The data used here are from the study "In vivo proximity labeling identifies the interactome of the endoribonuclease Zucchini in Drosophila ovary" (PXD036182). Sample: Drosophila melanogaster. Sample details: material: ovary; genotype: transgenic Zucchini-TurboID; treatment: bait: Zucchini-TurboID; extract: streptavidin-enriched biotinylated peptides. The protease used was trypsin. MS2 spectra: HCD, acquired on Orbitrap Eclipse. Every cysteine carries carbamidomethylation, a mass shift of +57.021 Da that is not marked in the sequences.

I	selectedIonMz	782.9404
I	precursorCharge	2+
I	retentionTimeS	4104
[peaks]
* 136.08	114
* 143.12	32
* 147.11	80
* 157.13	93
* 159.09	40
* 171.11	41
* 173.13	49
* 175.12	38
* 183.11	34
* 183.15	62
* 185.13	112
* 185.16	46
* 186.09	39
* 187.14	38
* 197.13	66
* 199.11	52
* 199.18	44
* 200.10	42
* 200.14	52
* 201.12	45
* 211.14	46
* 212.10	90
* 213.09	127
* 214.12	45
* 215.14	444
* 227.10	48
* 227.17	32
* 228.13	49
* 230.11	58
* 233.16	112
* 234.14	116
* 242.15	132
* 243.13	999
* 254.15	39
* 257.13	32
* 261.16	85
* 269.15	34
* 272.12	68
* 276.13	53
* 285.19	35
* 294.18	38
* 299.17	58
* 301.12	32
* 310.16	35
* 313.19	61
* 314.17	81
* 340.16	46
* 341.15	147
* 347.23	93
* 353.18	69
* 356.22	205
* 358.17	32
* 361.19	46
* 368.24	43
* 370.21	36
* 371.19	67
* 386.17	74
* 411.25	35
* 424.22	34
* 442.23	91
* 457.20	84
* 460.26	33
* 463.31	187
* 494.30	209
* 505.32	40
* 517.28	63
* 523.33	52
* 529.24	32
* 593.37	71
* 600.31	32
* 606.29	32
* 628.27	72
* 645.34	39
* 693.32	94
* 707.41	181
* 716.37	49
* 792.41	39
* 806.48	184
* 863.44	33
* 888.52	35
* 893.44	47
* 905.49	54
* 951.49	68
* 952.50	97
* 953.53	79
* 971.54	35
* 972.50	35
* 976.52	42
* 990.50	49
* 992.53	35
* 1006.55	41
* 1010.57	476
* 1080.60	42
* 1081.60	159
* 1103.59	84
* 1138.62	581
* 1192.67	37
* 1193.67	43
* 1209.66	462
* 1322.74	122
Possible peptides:
1. LEIAGAGFVNVFLSK (very strong, 99%)
Precursor mass error: +0.1 ppm
Matched intensity: 60%
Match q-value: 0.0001
Protein: Probable arginine--tRNA ligase, cytoplasmic (ArgRS, Q9VXN4)
Residues: 159-173
What each peak is: y1 147.11; int. IA-CO 157.13; int. LS-CO 173.13; int. LS-H2O 183.11; int. IA 185.13; int. GAG 186.09; int. AGA 200.10; int. LS 201.12; int. VN 214.12; a2 215.14; int. FL-CO 233.16; y2 234.14; int. IAG 242.15; b2 243.13; int. AGAG 257.13; int. FL 261.16; int. AGF 276.13; int. VNV 313.19; int. EIA 314.17; y3 347.23; b3 356.22; int. FVN 361.19; int. EIAG 371.19; int. FVNV 460.26; y4 494.30; y5 593.37; y6 707.41; y7 806.48; y9 1010.57; y10 1081.60; y11 1138.62; y12 1209.66; y13 1322.74